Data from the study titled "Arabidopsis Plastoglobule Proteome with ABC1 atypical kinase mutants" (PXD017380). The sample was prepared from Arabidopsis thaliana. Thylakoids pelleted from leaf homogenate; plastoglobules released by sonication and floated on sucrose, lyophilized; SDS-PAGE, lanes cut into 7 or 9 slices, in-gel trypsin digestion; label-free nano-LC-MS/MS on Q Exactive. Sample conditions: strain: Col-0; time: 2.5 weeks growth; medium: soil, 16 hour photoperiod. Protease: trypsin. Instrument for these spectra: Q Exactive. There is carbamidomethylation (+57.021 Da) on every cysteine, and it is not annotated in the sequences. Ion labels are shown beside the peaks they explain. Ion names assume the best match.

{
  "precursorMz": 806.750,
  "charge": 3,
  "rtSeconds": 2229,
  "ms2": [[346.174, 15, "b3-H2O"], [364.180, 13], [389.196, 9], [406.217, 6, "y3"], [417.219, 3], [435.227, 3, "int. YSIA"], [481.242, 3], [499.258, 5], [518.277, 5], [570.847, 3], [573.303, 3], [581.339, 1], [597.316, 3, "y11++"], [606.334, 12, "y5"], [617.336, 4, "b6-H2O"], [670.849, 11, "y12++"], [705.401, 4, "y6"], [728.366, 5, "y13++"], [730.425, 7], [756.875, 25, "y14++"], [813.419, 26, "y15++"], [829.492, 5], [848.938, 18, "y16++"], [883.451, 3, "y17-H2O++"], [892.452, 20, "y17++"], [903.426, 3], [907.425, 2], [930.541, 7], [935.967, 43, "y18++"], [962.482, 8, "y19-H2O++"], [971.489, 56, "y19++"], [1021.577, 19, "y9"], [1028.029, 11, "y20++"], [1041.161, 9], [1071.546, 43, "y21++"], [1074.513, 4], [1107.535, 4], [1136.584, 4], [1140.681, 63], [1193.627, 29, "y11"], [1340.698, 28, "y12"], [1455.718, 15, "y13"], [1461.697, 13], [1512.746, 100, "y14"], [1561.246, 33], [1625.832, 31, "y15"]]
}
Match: LYSIASSAIGDFGDSKTVSLCVK
P(correct): 99%
Next best: n/a
PTMs: only the fixed ones | Molecular formula: C106H172N26O36S | Calculated monoisotopic mass: 2417.2148 Da | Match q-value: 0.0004 | Precursor neutral mass: 2417.228 Da | Order not shown by the fragments: L1-Y2, G13-D14, S15-T17, S19-L20, C21-K23